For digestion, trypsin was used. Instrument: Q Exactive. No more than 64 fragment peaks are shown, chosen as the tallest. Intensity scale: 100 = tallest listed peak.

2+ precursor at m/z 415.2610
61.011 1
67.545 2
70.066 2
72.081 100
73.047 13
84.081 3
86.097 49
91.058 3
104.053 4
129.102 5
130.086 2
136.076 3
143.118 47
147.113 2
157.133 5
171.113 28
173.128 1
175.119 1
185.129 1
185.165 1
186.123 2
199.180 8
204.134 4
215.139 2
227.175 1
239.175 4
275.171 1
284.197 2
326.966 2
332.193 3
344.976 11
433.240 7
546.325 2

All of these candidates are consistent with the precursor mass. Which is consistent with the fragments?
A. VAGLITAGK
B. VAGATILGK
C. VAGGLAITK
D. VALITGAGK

Option D, VALITGAGK. Count of matched b and y ions: 4 for A, 3 for B, 2 for C and 8 for D.

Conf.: secure
Peak assignments: y1+ (147.113), y2+ (204.134), y3+ (275.171), y4+ (332.193), y5+ (433.240), y6+ (546.325), b2+ (171.113), b3+ (284.197), y1-H2O+ (129.102), y1-NH3+ (130.086), y2-H2O+ (186.123), a2+ (143.118), AL-CO internal (157.133), AL internal (185.129), LI-CO internal (199.180), IT internal (215.139), LI internal (227.175), immonium V (72.081), immonium K-NH3 (84.081), immonium L/I (86.097)